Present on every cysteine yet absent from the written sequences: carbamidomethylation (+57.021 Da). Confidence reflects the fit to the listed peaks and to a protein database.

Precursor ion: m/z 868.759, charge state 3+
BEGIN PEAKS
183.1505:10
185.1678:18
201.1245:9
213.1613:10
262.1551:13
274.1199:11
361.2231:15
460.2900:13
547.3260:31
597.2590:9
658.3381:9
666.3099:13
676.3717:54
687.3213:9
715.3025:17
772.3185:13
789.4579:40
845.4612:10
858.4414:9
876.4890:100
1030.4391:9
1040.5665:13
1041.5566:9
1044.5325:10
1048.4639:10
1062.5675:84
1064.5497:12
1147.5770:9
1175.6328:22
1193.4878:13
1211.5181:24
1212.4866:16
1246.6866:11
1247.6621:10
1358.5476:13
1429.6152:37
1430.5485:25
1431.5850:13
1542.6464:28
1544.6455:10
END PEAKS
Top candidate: SGEYLHNCSYFALWSLESVVSR
Reliability: 99%
Modifications: only the fixed ones | Backbone bonds with an ion: 11 of 21 | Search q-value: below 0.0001 | Source protein: Protein ELYS (AHCTF1, Q8WYP5) | Protein's organism: Homo sapiens | Observed mass: 2603.255 Da | Residues whose order the peaks leave open: S1-H6, N7-F11, S21-R22
Assignments:
internal SL	201.1245
y(2)	262.1551
internal WS	274.1199
y(3)	361.2231
y(4)	460.2900
y(5)	547.3260
y(6)	676.3717
b(6)	687.3213
b(12)^2	715.3025
y(7)	789.4579
y(8)	876.4890
y(9)-H2O	1044.5325
y(9)	1062.5675
y(10)	1175.6328
b(10)-H2O	1193.4878
y(11)	1246.6866
b(11)	1358.5476
b(12)	1429.6152
b(13)	1542.6464

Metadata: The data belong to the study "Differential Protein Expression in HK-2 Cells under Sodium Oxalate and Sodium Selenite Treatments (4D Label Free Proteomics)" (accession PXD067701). Material from Homo sapiens was analysed. Human proximal tubular HK-2 cells were exposed to sodium oxalate (with sodium selenite also studied) to investigate oxalate-induced injury and ferroptosis by label-free proteomics. These runs hold untreated HK-2 cells and sodium oxalate-treated cells, three replicates each. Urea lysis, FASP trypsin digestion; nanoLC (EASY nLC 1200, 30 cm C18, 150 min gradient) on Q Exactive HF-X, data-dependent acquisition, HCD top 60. Recorded for this sample: strain: HK-2; material: cells. The digest was prepared with trypsin. Fragmentation = HCD.